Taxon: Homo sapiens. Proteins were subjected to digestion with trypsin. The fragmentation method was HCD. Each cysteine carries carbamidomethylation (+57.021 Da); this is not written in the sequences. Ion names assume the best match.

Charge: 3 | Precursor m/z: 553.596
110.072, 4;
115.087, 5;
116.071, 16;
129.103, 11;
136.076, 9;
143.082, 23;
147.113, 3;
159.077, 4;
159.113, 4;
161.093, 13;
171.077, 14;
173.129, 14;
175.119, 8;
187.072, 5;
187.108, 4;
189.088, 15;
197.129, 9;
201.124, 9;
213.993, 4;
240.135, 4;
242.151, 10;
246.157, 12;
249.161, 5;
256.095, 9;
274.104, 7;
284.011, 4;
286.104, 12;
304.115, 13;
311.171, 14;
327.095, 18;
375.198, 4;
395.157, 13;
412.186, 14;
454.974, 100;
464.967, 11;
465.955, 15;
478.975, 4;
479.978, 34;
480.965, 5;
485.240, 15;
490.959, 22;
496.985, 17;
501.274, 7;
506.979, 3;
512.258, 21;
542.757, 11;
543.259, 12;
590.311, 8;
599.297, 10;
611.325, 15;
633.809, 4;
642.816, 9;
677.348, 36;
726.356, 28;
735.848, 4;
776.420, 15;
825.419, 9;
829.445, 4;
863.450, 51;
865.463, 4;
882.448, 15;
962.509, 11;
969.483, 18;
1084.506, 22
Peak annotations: 110.07 imm. H; 161.09 a2; 171.08 b2-H2O; 175.12 y1; 189.09 b2; 246.16 y2; 256.10 int. DAS-H2O; 274.10 int. DAS; 286.10 b3-H2O; 304.12 b3; 375.20 y3; 485.24 y9^2; 512.26 y4; 542.76 y10^2; 543.26 y10^2 13C; 599.30 y11^2; 611.33 y5; 633.81 y12-H2O^2; 642.82 y12^2; 726.36 y6; 735.85 y14^2; 825.42 y7; 882.45 y8; 969.48 y9; 1084.51 y10
Candidate: STDASLDSGVDVHEAR [99%]
Modified residues: none
Monoisotopic mass: 1657.7544 Da
Share of listed intensity explained: 36%
Backbone bonds with an ion: 14 of 15
Neutral mass: 1657.766 Da